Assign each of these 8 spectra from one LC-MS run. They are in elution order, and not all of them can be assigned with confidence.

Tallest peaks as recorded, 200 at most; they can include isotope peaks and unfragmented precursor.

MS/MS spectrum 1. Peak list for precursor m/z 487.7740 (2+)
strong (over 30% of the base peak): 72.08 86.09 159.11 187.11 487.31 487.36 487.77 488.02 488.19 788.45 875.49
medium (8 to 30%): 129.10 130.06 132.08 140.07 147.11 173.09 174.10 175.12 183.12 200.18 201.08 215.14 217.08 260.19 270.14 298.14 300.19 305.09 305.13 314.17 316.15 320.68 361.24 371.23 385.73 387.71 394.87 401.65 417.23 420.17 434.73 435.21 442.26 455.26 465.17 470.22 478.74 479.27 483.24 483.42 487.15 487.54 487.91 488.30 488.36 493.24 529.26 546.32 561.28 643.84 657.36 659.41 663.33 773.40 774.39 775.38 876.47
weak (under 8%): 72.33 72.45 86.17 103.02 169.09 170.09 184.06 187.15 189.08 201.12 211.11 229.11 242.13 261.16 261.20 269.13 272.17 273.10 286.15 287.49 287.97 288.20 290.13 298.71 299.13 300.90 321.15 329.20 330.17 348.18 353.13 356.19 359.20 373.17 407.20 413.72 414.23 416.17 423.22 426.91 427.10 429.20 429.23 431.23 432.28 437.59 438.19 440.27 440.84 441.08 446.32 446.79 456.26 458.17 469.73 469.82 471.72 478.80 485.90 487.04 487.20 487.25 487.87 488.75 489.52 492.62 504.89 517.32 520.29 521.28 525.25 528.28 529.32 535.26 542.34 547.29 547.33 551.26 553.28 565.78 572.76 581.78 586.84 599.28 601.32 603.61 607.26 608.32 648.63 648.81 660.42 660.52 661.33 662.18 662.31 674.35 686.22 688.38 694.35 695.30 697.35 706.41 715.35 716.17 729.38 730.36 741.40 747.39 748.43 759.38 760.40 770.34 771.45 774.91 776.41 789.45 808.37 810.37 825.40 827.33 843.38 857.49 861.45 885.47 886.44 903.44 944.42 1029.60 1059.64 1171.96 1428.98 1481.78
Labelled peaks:
ion	m/z
y1 +K	147.11
y2 +L	260.19
y3 +T	361.24
y4 +A	432.28
y5 +N	546.32
y6 +L	659.41
y7 +E	788.45
y8 +S	875.49
b2 +VS	187.11
b3 +E	316.15
b4 +L	429.23
b7 +NAT	715.35
y7-H2O²⁺	385.73
b2-H2O	169.09
b3-H2O	298.14
b5-H2O	525.25
b7-H2O	697.35
a2	159.11
p-NH3²⁺	479.27
imm(V)	72.08
imm(L/I)	86.09
y7 M+1	789.45
Putative peptide: VSELNATLK (fairly confident)
Share of listed intensity explained: 29%
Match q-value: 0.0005
Neutral mass: 973.533 Da

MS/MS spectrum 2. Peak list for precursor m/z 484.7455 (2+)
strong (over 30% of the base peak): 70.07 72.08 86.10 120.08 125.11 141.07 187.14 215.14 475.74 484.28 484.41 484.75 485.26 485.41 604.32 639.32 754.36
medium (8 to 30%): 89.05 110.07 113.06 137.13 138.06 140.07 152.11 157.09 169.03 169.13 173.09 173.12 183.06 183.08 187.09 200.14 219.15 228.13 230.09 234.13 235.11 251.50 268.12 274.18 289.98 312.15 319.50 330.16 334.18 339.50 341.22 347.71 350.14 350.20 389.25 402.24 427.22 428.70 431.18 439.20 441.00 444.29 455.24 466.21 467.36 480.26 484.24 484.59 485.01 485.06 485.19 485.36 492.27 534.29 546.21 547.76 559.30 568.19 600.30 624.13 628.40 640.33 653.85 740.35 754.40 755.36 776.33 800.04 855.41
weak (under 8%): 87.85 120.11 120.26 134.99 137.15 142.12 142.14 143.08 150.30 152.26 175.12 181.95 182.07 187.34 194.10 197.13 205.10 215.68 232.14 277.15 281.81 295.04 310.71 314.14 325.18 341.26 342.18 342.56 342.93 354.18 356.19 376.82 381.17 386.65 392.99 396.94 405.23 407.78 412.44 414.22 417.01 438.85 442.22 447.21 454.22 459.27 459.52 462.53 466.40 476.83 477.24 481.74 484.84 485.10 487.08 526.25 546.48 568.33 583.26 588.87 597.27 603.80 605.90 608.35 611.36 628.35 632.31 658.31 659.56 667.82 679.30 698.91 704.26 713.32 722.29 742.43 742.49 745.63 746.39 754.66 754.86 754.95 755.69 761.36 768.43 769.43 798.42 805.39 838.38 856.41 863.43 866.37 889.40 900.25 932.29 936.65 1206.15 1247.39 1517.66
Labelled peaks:
ion	m/z
y1 +R	175.12
y2 +V	274.18
y3 +M	405.23
y4 +S	492.27
y5 +F	639.32
y6 +D	754.36
y7 +T	855.41
b2 +LT	215.14
b4 +DF	477.24
y7-NH3	838.38
b3-H2O	312.15
a2	187.14
p-H2O²⁺	475.74
p²⁺	484.75
internal DFS	350.14
imm(V)	72.08
imm(L/I)	86.10
imm(F)	120.08
y5 M+1	640.33
y7 M+1	856.41
Putative peptide: LTDFSMVR (confident)
Share of listed intensity explained: 29%
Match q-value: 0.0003
Neutral mass: 967.476 Da

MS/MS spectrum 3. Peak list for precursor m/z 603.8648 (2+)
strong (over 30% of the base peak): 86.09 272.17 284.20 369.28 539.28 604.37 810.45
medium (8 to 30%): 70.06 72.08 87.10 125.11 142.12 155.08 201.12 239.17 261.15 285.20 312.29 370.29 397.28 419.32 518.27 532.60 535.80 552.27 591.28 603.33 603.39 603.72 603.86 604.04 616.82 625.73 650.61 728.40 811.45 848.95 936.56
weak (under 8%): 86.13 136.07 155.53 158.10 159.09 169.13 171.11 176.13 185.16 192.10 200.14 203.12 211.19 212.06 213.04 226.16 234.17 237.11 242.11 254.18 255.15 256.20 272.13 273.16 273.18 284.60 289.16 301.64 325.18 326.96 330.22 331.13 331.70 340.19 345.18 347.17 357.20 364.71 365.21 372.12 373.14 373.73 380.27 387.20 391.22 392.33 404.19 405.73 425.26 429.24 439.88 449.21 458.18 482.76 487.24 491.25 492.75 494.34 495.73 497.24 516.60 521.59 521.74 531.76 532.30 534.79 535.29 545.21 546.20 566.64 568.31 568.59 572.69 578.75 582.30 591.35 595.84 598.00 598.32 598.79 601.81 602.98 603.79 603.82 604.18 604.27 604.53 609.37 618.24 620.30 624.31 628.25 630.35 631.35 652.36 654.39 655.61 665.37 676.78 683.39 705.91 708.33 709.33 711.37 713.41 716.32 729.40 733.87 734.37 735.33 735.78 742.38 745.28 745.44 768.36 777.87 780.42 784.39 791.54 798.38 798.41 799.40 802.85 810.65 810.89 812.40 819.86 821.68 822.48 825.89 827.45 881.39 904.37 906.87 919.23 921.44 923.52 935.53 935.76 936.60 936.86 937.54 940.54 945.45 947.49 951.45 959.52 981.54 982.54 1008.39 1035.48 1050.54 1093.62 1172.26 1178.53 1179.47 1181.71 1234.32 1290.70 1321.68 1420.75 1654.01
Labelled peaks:
ion	m/z
y2 +PR	272.17
y3 +D	387.20
y6²⁺ +INV	357.20
y7 +P	810.45
y7²⁺	405.73
y8 +I	923.52
y10 +GL	1093.62
b2 +LG	171.11
b3 +L	284.20
b4 +I	397.28
b5 +P	494.34
y2-NH3	255.15
y5-H2O	582.30
a3	256.20
a4	369.28
p²⁺	603.86
internal PIN	325.18
internal PINVD	539.28
imm(P)	70.06
imm(V)	72.08
imm(L/I)	86.09
b3 M+1	285.20
y7 M+1	811.45
Putative peptide: LGLIPINVDPR (fairly confident)
Share of listed intensity explained: 40%
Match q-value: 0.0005
Neutral mass: 1205.715 Da

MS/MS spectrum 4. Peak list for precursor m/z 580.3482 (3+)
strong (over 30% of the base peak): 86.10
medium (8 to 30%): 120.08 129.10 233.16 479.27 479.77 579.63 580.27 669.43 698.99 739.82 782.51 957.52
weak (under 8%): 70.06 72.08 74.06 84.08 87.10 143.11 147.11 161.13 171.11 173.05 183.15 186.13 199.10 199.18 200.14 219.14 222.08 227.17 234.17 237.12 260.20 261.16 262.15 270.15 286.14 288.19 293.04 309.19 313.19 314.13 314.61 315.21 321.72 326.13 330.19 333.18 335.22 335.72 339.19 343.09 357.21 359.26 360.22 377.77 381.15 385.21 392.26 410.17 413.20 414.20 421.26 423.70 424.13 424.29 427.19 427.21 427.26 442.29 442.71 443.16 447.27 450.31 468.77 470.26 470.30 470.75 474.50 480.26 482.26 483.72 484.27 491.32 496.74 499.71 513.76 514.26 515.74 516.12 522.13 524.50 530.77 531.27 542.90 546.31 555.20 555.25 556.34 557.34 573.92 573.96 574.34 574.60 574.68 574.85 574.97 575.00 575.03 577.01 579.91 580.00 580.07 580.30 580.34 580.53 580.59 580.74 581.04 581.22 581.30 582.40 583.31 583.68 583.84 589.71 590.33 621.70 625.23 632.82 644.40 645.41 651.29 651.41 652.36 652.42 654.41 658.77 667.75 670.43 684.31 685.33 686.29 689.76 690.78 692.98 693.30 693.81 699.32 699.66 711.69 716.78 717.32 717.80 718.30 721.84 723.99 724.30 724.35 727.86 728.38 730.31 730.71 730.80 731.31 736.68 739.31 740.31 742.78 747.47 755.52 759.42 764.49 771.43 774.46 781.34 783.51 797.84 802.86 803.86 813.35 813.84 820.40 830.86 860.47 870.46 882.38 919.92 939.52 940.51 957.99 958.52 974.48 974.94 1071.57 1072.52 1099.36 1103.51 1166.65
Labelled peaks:
ion	m/z
y1 +K	147.11
y3 +AD	333.18
y6 +VVI	644.40
y7 +D	759.42
y8 +T	860.47
y9 +P	957.52
y9²⁺	479.27
b2 +AK	200.14
b6	556.34
b7 +L	669.43
b7²⁺	335.22
b8 +L	782.51
y1-H2O	129.10
y9-H2O	939.52
y9-NH3	940.51
y9-H2O²⁺	470.26
y9-NH3²⁺	470.75
y11-NH3	1166.65
y11-NH3²⁺	583.84
b3-H2O²⁺	120.08
b7-H2O	651.41
b8-H2O	764.49
p-H2O³⁺	574.34
internal PTD	314.13
internal GVSI	357.21
internal DVVI	427.26
imm(P)	70.06
imm(V)	72.08
imm(K-NH3)	84.08
imm(L/I)	86.10
imm(L/I) M+1	87.10
y9²⁺ M+1	479.77
p-H2O³⁺ M+1	574.68
b7 M+1	670.43
b8 M+1	783.51
y9 M+1	958.52
Putative peptide: AKGVSILLPTDVVIADK (fairly confident)
Share of listed intensity explained: 39%
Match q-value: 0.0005
Neutral mass: 1738.023 Da

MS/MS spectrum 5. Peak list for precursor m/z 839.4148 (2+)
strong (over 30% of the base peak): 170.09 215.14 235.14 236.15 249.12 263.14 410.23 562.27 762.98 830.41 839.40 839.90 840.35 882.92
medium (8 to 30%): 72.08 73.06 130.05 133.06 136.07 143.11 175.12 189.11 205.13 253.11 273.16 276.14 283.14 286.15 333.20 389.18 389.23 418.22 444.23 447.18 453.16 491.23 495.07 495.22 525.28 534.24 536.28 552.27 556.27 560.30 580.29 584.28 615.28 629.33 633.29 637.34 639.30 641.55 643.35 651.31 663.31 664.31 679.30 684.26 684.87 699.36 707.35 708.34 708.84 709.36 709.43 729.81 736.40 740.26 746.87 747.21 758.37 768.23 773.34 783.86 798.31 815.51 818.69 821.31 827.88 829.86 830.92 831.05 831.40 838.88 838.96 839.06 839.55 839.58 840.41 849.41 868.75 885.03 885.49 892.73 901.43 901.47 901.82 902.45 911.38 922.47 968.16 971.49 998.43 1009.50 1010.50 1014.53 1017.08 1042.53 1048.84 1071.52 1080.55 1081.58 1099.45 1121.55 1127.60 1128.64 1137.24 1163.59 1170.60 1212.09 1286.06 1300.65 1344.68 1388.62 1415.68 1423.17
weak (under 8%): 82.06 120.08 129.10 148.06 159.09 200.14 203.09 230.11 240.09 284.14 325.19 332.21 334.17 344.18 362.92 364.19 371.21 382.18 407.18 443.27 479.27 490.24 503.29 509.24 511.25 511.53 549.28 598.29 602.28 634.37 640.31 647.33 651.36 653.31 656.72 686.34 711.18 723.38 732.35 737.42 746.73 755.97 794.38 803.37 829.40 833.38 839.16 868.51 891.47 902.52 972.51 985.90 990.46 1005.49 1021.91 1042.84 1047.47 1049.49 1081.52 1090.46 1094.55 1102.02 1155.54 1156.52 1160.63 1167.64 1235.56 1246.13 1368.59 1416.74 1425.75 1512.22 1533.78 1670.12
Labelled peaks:
ion	m/z
y4	479.27
y5 +G	536.28
y6 +T	637.34
y7 +V	736.40
y8 +W	922.47
y9 +S	1009.50
y10 +A	1080.55
y11²⁺ +S	584.28
y13 +FT	1415.68
y13²⁺	708.34
b2 +YV	263.14
b4 +FT	511.25
b5 +S	598.29
y1-H2O	129.10
b5-H2O	580.29
b6-H2O	651.31
a2	235.14
p-H2O²⁺	830.41
imm(V)	72.08
imm(F)	120.08
imm(Y)	136.07
imm(W)	159.09
y13²⁺ M+1	708.84
y9 M+1	1010.50
Putative peptide: YVFTSASWVTGAFNK (confident)
Share of listed intensity explained: 18%
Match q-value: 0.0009
Neutral mass: 1676.815 Da

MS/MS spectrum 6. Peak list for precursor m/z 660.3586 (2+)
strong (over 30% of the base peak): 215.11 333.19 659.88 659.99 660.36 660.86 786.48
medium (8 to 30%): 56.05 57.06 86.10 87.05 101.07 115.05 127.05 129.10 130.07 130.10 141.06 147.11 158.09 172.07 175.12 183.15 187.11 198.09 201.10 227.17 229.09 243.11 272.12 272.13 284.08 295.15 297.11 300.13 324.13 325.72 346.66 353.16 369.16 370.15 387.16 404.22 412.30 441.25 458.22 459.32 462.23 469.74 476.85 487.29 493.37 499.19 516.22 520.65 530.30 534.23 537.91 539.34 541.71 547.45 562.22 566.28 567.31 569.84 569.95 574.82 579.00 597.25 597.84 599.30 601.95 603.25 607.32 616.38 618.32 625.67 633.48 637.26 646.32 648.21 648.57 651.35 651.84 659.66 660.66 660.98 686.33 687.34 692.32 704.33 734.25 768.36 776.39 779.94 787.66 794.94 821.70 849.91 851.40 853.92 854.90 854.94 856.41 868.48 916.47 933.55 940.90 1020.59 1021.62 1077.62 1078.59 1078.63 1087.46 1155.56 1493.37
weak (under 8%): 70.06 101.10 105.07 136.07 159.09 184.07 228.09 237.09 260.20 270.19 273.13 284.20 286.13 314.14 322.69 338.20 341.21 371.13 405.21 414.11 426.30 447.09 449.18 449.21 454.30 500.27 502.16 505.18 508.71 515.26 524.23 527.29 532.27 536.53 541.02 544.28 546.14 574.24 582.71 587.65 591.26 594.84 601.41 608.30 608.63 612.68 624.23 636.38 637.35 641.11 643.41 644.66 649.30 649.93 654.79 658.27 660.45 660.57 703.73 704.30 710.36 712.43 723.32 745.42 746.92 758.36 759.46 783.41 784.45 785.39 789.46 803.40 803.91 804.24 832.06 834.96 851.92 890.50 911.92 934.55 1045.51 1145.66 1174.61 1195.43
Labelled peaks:
ion	m/z
y1 +K	147.11
y2 +W	333.19
y3 +A	404.22
y5 +VL	616.38
y7 +GI	786.48
y8 +F	933.55
y9 +S	1020.59
y10 +G	1077.62
y11²⁺ +A	574.82
b2 +GG	115.05
b3 +G	172.07
b4 +A	243.11
b5 +G	300.13
b6 +S	387.16
b7 +F	534.23
b8 +G	591.26
b9 +I	704.33
b10 +V	803.40
b11 +L	916.47
y6-NH3	712.43
y10-H2O²⁺	530.30
b6-H2O	369.16
b7-H2O	516.22
b9-H2O	686.33
b10-H2O	785.39
a2	87.05
a4	215.11
a5	272.13
p-H2O²⁺	651.35
p-NH3²⁺	651.84
internal SFGI	405.21
imm(L/I)	86.10
imm(W)	159.09
y8 M+1	934.55
y10 M+1	1078.63
Putative peptide: GGGAGSFGIVLAWK (leaning) / GGGAGSFGIVIAWK (doubtful)
The I/L forms fit the peaks equally well.
Neutral mass: 1318.703 Da

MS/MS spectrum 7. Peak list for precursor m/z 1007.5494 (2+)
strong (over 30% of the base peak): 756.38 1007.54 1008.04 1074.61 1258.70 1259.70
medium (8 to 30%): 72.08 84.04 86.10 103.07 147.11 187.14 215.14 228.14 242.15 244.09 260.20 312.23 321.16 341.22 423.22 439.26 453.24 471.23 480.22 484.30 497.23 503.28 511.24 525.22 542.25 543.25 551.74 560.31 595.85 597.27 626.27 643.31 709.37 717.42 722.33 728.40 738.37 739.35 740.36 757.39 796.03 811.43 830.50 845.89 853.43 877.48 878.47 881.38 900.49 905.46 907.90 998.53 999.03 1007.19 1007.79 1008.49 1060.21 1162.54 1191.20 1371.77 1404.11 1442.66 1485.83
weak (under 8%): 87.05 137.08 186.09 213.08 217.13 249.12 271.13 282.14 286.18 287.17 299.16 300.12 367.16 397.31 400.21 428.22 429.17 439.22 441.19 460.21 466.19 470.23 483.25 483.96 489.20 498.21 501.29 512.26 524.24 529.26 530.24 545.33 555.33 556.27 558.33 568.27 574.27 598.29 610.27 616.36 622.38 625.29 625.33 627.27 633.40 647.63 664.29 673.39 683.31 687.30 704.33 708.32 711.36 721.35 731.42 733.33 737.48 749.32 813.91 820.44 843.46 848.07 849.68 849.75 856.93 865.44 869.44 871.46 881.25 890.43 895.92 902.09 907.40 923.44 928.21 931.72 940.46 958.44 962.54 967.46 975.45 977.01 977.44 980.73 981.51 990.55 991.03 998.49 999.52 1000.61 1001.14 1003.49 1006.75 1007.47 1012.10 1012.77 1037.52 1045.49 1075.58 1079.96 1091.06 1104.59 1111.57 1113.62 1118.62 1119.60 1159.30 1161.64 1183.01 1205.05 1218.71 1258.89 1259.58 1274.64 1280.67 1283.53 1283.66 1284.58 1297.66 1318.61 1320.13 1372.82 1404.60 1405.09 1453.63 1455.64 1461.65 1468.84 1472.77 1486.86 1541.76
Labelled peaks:
ion	m/z
y1 +K	147.11
y2 +L	260.20
y4 +DQ	503.28
y5 +L	616.36
y6 +T	717.42
y7 +L	830.50
y9 +PF	1074.61
y10 +S	1161.64
y11 +P	1258.70
y12 +L	1371.77
y13 +N	1485.83
y16²⁺ +ANE	900.49
b2 +TL	215.14
b3 +A	286.18
b4 +N	400.21
b5 +E	529.26
b6 +N	643.31
b7 +L	756.38
b8 +P	853.43
b9 +S	940.46
b10 +P	1037.52
b12 +FL	1297.66
b5-H2O	511.24
b6-H2O	625.29
b6-NH3	626.27
b7-H2O	738.37
b7-NH3	739.35
b9-NH3	923.44
b12-NH3	1280.67
a2	187.14
p-H2O²⁺	998.53
p²⁺	1007.54
internal AN	186.09
internal NE	244.09
internal PSP	282.14
imm(L/I)	86.10
b6-NH3 M+1	627.27
b7-NH3 M+1	740.36
b7 M+1	757.39
p-H2O²⁺ M+1	999.03
p²⁺ M+1	1008.04
y11 M+1	1259.70
Putative peptide: TLANENLPSPFLTLDQLK (confident)
Share of listed intensity explained: 41%
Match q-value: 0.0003
Neutral mass: 2013.084 Da

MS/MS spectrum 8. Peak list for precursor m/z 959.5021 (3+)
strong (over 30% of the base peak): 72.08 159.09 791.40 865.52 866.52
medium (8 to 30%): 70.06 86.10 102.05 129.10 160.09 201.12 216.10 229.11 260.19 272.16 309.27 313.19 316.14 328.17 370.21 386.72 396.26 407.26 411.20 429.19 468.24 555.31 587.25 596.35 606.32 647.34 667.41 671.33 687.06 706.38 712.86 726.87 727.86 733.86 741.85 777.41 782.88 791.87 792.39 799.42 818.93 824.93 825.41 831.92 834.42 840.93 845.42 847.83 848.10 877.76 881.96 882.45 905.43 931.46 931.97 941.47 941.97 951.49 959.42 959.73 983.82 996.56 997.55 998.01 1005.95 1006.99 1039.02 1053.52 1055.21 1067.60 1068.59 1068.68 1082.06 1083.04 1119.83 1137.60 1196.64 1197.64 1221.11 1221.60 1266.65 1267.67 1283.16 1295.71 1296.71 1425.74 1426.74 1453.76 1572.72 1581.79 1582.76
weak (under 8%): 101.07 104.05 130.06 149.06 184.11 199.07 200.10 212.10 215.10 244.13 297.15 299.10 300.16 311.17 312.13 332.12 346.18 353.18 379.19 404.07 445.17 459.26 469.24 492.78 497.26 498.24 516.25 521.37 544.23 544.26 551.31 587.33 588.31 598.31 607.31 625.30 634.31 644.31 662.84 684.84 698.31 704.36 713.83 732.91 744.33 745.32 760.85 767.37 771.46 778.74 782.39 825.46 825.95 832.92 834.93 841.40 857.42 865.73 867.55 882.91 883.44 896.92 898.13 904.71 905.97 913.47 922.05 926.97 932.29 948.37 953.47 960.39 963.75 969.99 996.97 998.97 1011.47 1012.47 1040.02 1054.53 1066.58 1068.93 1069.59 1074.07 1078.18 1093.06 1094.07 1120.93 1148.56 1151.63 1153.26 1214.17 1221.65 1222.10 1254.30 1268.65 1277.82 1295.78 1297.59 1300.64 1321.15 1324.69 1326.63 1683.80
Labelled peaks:
ion	m/z
y2 +LK	260.19
y3 +F	407.26
y5 +FL	667.41
y7 +PT	865.52
y8 +M	996.56
y9 +A	1067.60
y10 +E	1196.64
y11 +V	1295.71
y15²⁺	905.97
y16²⁺ +A	941.47
b2 +VD	215.10
b4 +VD	429.19
b6 +EL	671.33
b7 +K	799.42
b10 +PVA	1066.58
b11 +A	1137.60
b12 +E	1266.65
b13²⁺ +W	726.87
b14 +E	1581.79
b14²⁺	791.40
b15²⁺ +V	840.93
b16²⁺ +E	905.43
y1-H2O	129.10
y12-NH3²⁺	704.36
y20-NH3²⁺	1151.63
b7-NH3	782.39
b14-NH3²⁺	782.88
b15-H2O²⁺	831.92
b16-NH3²⁺	896.92
b17-H2O²⁺	931.97
b23-NH3²⁺	1300.64
p-H2O³⁺	953.47
internal KPVA	396.26
internal EWE	445.17
internal PTFL	459.26
internal PVAAE	468.24
internal PTFLF	606.32
imm(P)	70.06
imm(V)	72.08
imm(L/I)	86.10
imm(M)	104.05
imm(W)	159.09
imm(W) M+1	160.09
y7 M+1	866.52
y16²⁺ M+1	941.97
y10 M+1	1197.64
y11 M+1	1296.71
Putative peptide: VDVDELKPVAAEWEVEAMPTFLFLK (confident)
Share of listed intensity explained: 39%
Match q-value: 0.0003
Neutral mass: 2875.484 Da

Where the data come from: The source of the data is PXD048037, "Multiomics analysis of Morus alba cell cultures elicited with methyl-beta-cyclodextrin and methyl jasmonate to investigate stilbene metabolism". The sample was prepared from Morus alba. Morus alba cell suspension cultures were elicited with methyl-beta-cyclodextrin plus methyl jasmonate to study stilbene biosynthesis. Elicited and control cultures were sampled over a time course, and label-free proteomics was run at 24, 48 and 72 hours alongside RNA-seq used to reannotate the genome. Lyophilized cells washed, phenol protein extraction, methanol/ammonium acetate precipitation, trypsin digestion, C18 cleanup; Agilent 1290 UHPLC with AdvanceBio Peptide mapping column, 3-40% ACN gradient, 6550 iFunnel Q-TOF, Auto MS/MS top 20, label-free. The protein sample was treated with trypsin for digestion. The instrument in this experiment was 6550 iFunnel Q-TOF LC/MS; ions were fragmented by CID.